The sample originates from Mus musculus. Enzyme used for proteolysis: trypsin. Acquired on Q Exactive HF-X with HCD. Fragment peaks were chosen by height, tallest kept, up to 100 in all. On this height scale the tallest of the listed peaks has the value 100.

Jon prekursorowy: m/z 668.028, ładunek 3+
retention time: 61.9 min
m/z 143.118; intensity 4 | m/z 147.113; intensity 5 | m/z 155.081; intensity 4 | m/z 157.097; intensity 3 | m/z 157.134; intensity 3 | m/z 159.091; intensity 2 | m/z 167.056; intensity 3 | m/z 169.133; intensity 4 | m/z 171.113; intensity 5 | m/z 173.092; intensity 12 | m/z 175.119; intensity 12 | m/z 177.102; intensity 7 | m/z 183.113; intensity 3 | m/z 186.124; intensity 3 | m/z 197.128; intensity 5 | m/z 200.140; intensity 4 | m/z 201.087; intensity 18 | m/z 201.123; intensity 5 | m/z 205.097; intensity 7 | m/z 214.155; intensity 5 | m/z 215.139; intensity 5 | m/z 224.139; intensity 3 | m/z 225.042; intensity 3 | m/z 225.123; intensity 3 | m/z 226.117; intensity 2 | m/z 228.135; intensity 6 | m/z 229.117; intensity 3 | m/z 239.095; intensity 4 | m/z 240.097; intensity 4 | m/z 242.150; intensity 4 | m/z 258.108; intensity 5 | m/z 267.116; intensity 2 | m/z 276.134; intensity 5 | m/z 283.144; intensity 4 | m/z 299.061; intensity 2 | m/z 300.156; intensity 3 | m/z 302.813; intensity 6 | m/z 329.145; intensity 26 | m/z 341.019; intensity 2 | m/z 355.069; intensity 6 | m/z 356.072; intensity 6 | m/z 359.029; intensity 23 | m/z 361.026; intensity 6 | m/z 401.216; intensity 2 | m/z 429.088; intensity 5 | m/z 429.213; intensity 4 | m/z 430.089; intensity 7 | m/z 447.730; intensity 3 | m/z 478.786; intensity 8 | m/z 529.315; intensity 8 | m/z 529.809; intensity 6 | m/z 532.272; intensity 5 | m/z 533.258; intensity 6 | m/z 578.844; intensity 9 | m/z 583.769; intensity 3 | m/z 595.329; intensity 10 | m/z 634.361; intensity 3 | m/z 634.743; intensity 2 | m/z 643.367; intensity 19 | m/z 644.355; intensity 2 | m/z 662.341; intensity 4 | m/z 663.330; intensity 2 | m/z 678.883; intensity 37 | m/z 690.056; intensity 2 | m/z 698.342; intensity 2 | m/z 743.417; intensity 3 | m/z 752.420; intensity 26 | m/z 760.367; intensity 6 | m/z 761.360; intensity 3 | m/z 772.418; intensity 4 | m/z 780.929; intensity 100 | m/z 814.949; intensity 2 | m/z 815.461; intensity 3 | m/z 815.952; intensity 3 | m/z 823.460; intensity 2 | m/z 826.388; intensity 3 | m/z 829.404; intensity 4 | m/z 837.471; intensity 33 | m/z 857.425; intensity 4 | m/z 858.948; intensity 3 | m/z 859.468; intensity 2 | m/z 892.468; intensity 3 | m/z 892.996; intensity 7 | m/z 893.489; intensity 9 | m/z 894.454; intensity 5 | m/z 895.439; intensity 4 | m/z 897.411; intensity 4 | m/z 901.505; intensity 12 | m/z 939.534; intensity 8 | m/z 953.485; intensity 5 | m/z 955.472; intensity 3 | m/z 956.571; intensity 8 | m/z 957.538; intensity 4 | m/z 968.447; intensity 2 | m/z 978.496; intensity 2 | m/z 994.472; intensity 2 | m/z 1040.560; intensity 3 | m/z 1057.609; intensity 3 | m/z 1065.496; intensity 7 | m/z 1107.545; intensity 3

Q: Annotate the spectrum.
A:
y1	175.12
y9	956.57
y9^2	478.79
y10	1057.61
y10^2	529.32
y11^2	578.84
y12^2	643.37
y13^2	678.88
y14^2	752.42
y15^2	780.93
y16^2	837.47
y17^2	901.51
y18^3	644.36
b2	201.09
b3	329.15
y7-NH3	743.42
y9-NH3	939.53
y12-H2O^2	634.36
y15-NH3^2	772.42
y17-NH3^2	893.00
a2	173.09
internal LG-CO	143.12
internal PV-CO	169.13
internal LG	171.11
internal GF-CO	177.10
internal VT-H2O	183.11
internal PV	197.13
internal VT	201.12
internal GF	205.10
internal QL-CO	214.16
internal EV	229.12
internal EQ-H2O	240.10
internal QL	242.15
internal EQ	258.11
internal GFA	276.13
internal AEV	300.16

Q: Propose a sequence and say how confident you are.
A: AEQLGFAEVTPVTGASLRR [secure]